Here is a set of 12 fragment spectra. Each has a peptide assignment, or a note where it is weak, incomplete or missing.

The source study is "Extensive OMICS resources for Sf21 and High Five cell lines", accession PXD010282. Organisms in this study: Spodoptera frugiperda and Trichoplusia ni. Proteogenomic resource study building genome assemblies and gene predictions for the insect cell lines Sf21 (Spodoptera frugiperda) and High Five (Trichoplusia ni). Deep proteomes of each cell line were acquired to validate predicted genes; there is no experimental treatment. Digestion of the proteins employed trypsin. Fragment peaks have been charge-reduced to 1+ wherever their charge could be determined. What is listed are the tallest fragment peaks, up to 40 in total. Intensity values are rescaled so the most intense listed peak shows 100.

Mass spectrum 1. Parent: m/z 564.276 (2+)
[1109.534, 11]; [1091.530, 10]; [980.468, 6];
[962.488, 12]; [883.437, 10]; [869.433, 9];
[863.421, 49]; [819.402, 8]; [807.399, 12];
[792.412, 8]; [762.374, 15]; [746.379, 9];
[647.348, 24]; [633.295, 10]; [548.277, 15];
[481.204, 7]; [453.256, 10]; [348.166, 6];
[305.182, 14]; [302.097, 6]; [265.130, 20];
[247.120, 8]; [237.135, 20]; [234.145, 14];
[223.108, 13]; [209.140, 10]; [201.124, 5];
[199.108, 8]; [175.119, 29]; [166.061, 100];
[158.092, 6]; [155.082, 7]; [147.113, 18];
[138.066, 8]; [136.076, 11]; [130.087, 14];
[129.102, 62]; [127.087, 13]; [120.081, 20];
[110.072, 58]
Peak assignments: no assignments
Rank 1: unassigned

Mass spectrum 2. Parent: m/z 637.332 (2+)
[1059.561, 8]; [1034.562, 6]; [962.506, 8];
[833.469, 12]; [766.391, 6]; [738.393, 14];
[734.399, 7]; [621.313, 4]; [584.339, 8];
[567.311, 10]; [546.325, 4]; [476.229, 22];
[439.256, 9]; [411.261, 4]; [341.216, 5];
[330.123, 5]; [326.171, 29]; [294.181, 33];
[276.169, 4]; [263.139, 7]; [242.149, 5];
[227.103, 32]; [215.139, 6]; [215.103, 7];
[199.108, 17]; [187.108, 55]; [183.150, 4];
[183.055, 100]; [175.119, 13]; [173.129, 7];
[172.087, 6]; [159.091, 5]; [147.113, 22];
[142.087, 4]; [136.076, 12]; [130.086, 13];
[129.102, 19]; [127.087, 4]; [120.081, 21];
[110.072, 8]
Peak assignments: no assignments
Rank 1: unassigned

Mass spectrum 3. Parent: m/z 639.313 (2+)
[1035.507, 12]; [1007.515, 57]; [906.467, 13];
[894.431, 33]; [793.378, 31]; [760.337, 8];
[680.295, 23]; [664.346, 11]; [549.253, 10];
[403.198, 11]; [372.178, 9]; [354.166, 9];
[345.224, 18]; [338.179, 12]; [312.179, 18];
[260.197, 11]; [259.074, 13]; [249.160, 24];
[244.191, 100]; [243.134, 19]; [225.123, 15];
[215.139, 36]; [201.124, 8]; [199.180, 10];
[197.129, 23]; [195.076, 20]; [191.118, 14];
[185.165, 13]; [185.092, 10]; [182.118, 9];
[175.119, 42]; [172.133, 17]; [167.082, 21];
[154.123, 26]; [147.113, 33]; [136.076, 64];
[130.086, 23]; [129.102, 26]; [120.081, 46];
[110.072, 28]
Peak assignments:
215.14 a2+
147.11 y1+
129.10 y1-H2O+
130.09 y1-NH3+
243.13 b2+
225.12 b2-H2O+
906.47 y8+
1035.51 y9+
372.18 b3+
354.17 b3-H2O+
760.34 b7+
Rank 1: LEEVDSSKNEK
Confidence: more likely than not

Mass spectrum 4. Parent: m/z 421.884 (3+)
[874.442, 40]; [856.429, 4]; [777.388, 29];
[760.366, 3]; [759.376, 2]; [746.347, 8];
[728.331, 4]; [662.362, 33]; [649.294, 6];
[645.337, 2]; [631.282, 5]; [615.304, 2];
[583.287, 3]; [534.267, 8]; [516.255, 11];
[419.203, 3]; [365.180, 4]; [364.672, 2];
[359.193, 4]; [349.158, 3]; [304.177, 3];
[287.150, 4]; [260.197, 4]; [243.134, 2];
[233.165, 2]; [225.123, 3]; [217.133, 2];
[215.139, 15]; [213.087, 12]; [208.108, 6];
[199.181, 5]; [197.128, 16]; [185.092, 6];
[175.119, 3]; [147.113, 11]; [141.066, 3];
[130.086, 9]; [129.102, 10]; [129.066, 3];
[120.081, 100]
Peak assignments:
120.08 imm(F)
874.44 y7+
662.36 y5+
777.39 y6+
215.14 a2+
213.09 int(PD)
516.26 int(PDFR)
147.11 y1+
129.10 y1-H2O+
130.09 y1-NH3+
185.09 int(PD-CO)
728.33 int(PDFRPD)
359.19 y3+
856.43 y7-H2O+
304.18 int(FR)
225.12 b2-H2O+
760.37 y6-NH3+
419.20 int(DFR)
243.13 b2+
759.38 y6-H2O+
645.34 y5-NH3+
Rank 1: ELFPDFRPDK
Confidence: highly likely

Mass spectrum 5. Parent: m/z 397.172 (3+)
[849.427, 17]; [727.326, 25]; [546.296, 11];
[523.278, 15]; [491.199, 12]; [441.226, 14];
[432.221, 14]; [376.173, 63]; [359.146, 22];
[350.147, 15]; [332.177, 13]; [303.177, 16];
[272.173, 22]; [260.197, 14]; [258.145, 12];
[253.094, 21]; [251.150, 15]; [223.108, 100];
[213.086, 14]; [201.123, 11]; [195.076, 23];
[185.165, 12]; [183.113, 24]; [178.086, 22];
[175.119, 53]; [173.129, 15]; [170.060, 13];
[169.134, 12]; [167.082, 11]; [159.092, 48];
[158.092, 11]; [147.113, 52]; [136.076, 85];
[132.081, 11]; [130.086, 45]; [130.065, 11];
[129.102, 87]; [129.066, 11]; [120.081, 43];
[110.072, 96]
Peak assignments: no assignments
Rank 1: none found

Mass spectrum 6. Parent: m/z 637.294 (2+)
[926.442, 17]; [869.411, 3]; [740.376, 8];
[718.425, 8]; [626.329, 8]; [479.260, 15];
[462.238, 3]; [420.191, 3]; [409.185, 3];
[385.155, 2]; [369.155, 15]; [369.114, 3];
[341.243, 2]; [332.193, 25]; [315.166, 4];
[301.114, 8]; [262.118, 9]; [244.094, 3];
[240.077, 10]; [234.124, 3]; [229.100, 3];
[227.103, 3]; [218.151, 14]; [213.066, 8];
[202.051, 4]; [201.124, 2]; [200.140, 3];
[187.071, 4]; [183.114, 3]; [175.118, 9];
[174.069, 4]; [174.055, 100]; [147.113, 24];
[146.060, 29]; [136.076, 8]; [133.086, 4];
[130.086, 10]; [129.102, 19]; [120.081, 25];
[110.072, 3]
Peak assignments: no assignments
Rank 1: not identified

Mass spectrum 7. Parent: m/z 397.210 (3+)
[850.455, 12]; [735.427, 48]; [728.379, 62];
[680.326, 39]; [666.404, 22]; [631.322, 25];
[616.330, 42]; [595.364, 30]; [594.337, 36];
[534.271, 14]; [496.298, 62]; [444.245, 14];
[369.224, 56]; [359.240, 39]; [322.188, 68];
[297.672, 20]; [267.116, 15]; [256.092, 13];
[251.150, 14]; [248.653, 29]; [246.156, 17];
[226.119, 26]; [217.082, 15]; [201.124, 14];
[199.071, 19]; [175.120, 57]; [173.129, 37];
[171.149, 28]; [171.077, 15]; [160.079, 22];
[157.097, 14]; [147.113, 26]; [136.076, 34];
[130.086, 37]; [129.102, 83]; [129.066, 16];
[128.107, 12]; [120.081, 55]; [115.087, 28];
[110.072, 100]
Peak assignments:
129.10 y1-H2O+
728.38 b7+
130.09 y1-NH3+
147.11 y1+
444.25 b4+
Rank 1: KTDVAVNNSNK
Confidence: about even
Alternatives: ISNLDISGNTR (less likely)

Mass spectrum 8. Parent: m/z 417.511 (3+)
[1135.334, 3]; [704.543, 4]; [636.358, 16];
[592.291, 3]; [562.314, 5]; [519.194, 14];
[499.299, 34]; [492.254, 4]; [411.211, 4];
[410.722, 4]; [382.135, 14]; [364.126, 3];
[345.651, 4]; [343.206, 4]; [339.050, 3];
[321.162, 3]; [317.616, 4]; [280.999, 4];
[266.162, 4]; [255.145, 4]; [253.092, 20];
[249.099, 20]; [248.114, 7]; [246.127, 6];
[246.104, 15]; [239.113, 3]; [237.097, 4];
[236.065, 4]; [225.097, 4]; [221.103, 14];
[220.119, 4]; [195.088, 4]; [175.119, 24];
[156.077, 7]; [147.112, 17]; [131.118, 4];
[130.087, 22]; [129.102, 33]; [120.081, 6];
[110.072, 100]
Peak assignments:
110.07 imm(H)
129.10 y1-H2O+
130.09 y1-NH3+
253.09 b2+
147.11 y1+
519.19 b4+
382.14 b3+
120.08 imm(F)
195.09 int(GH)
225.10 a2+
266.16 y2-H2O+
317.62 b5++
364.13 b3-H2O+
Rank 1: DHEHDEFGHK
Confidence: highly likely

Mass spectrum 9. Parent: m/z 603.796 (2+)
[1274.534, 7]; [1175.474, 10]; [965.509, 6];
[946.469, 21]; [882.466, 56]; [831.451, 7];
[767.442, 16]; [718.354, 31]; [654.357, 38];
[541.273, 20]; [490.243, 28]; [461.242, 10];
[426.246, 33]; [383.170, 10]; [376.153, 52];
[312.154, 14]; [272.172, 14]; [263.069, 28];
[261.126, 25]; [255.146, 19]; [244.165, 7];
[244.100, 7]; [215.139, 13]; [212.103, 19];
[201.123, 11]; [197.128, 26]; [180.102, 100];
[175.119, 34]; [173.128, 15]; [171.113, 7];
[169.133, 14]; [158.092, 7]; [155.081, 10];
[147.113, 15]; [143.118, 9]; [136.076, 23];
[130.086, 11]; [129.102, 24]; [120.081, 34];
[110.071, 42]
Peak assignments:
376.15 b3+
110.07 imm(H)
175.12 y1+
718.35 y5+
261.13 b2+
136.08 imm(Y)
946.47 y7+
158.09 y1-NH3+
831.45 y6+
Rank 1: YPDLKHDYR
Confidence: about even

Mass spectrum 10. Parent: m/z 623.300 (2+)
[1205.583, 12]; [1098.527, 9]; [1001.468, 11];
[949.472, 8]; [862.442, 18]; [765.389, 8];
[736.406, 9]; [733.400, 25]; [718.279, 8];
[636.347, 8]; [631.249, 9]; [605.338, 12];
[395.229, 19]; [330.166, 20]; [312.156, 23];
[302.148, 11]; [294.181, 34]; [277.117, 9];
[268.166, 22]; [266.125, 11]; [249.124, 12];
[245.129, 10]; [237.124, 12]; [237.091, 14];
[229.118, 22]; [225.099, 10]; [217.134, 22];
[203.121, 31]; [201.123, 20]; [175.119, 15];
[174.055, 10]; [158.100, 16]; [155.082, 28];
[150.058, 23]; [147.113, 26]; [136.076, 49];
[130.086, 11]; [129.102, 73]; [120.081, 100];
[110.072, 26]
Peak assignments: no assignments
Rank 1: no confident match

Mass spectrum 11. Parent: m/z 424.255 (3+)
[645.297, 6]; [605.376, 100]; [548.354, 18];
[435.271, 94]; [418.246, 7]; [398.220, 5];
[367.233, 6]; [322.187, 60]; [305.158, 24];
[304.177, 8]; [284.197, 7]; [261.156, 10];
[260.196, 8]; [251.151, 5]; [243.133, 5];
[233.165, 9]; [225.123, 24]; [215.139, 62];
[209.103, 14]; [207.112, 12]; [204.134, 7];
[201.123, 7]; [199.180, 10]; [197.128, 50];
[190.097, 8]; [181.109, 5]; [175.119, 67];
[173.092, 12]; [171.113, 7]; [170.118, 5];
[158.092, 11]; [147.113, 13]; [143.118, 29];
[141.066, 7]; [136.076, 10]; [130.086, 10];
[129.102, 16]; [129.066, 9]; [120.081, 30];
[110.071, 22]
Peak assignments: no assignments
Rank 1: not identified

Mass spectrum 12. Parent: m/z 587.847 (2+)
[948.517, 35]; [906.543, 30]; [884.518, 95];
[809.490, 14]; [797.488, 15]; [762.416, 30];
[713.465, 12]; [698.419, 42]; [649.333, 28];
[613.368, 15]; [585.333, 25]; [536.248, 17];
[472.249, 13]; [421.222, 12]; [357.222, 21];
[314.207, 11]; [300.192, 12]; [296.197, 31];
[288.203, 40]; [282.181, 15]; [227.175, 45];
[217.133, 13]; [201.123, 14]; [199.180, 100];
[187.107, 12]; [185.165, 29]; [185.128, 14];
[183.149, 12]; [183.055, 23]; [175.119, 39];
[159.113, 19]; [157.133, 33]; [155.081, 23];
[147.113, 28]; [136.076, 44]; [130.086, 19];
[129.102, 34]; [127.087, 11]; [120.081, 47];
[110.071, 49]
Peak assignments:
199.18 a2+
884.52 y8-CH4SO+
227.18 b2+
698.42 y6-CH4SO+
175.12 y1+
948.52 y8+
296.20 b3-H2O+
762.42 y6+
649.33 y5+
585.33 y5-CH4SO+
357.22 y3-CH4SO+
536.25 y4+
797.49 y7-CH4SO+
282.18 int(LSV-H2O)
472.25 y4-CH4SO+
300.19 int(LSV)
421.22 y3+
314.21 b3+
Rank 1: ILSVLLDM(ox)VR
Confidence: almost certain